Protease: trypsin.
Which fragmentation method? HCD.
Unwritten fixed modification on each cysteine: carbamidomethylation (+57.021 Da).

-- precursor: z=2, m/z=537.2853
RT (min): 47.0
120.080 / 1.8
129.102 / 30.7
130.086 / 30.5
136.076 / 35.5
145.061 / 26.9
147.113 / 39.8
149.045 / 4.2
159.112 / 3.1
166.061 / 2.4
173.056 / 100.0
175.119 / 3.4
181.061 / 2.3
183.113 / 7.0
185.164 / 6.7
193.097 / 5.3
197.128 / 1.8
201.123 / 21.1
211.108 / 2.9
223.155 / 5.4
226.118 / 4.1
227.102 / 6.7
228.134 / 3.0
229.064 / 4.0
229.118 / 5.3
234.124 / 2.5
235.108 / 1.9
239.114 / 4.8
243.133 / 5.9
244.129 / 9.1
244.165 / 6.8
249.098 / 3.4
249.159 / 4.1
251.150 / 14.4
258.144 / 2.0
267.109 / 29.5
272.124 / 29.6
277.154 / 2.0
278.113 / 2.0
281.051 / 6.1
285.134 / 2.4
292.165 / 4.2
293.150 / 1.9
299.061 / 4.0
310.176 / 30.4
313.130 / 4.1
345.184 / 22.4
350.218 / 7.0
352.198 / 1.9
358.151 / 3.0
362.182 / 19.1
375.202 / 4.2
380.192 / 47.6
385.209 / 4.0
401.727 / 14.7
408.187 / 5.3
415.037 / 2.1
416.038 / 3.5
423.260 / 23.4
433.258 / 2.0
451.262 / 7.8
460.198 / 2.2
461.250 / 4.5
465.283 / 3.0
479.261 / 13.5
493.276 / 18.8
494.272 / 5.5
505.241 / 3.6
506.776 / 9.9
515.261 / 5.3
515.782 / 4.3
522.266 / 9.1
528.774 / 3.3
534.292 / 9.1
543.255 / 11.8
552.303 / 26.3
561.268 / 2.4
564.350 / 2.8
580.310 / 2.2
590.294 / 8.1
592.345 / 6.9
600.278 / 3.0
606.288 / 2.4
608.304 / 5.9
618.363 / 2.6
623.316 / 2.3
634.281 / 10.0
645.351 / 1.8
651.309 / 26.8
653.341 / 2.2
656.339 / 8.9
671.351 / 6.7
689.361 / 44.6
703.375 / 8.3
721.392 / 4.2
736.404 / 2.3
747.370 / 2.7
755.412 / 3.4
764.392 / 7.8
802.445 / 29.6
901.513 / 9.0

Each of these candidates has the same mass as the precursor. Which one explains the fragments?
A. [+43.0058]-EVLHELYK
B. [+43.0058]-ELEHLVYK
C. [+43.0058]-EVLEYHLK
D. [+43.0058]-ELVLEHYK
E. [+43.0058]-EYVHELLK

A, namely [+43.0058]-EVLHELYK. Tally of matched b and y ions: 16 for A, 6 for B, 10 for C, 9 for D and 4 for E.

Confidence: secure, 99%
Explained peaks: 129.102 is y1-H2O; 130.086 is y1-NH3; 136.076 is immonium Y; 145.061 is a1; 147.113 is y1; 173.056 is b1; 223.155 is int. LH-CO; 239.114 is int. HE-CO; 243.133 is int. EL; 244.129 is a2; 249.098 is int. HE-H2O; 249.159 is int. LY-CO; 251.150 is int. LH; 267.109 is int. HE; 272.124 is b2; 277.154 is int. LY; 292.165 is y2-H2O; 293.150 is y2-NH3; 310.176 is y2; 345.184 is y5 2+; 350.218 is int. VLH; 362.182 is int. LHE-H2O; 380.192 is int. LHE; 385.209 is b3; 401.727 is y6 2+; 423.260 is y3; 451.262 is y7 2+; 479.261 is int. VLHE; 493.276 is int. LHEL; 494.272 is a4; 522.266 is b4; 528.774 is prec-NH3 2+; 534.292 is y4-H2O; 543.255 is int. HELY; 552.303 is y4; 623.316 is a5; 651.309 is b5; 671.351 is y5-H2O; 689.361 is y5; 736.404 is a6; 764.392 is b6; 802.445 is y6; 901.513 is y7